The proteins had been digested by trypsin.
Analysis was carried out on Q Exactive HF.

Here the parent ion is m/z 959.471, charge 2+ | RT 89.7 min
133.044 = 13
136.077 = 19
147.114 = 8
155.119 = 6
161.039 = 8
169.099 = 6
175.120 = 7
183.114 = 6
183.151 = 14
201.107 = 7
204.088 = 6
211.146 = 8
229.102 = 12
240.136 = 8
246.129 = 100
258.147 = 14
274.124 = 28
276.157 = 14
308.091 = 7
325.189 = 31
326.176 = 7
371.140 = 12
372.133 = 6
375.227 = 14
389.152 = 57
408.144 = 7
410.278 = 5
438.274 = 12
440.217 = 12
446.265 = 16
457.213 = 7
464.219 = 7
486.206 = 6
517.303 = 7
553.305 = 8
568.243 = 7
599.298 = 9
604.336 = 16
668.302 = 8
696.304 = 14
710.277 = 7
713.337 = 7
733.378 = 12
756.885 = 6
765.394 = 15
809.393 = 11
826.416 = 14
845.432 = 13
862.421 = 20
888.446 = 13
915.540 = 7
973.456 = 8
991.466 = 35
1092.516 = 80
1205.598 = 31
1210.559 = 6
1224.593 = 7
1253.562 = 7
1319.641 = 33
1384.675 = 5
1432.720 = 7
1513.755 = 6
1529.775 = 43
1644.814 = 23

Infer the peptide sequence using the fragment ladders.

The neutral mass calculated from the precursor m/z 959.471 and charge 2+ is 1916.927 Da.

We read the y series from the C-terminus, starting from water plus a proton (19.018):
y1 147.114: +128.096 = K
y2 276.157: +129.043 = E
y3 375.227: +99.070 = V
y4 446.265: +71.038 = A
y5 517.303: +71.038 = A
y6 604.336: +87.033 = S
y7 733.378: +129.042 = E
y8 862.421: +129.043 = E
y9 991.466: +129.045 = E
y10 1092.516: +101.050 = T
y11 1205.598: +113.082 = L/I
y12 1319.641: +114.043 = N
y13 1432.720: +113.079 = L/I
y14 1529.775: +97.055 = P
y15 1644.814: +115.039 = D
What is left from the last y ion to MH+: 273.12 = maybe C(+57.02) + L/I, or S + W; order not shown

b ions, from the N-terminus, starting at a proton (1.007):
b2 274.124: +273.117 = maybe C(+57.02) + L/I, or S + W; order not shown
b3 389.152: +115.028 = D
b4 486.206: +97.054 = P
b6 713.337: +227.131 = maybe A + R, or L/I + N, or Q + V; order not shown
b7 826.416: +113.079 = L/I

So far the sequence reads [273.117 Da]DPLNLTEEESAAVEK, with masses in place of the unread parts. Mass does not tell L from I, so L stands for either.

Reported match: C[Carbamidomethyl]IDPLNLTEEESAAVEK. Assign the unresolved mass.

273.117 Da is C[Carbamidomethyl]I, whose residues add up to 273.115.
Its calculated mass is 1916.904 Da, and the precursor gives 1916.927.

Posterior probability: 90%
Interpreted peaks:
a1: 133.044
y1: 147.114
internal PL-CO: 183.151
internal PL: 211.146
a2: 246.129
y2-H2O: 258.147
b2: 274.124
y2: 276.157
internal PLN: 325.189
internal IDP: 326.176
b3-H2O: 371.140
y3: 375.227
b3: 389.152
internal PLNL: 438.274
internal DPLN: 440.217
y4: 446.265
b4: 486.206
y5: 517.303
y6: 604.336
b6-NH3: 696.304
b6: 713.337
y7: 733.378
y14-NH3++: 756.885
y14++: 765.394
b7-NH3: 809.393
b7: 826.416
y8: 862.421
y9-H2O: 973.456
y9: 991.466
y10: 1092.516
y11: 1205.598
y12: 1319.641
y13: 1432.720
y14: 1529.775
y15: 1644.814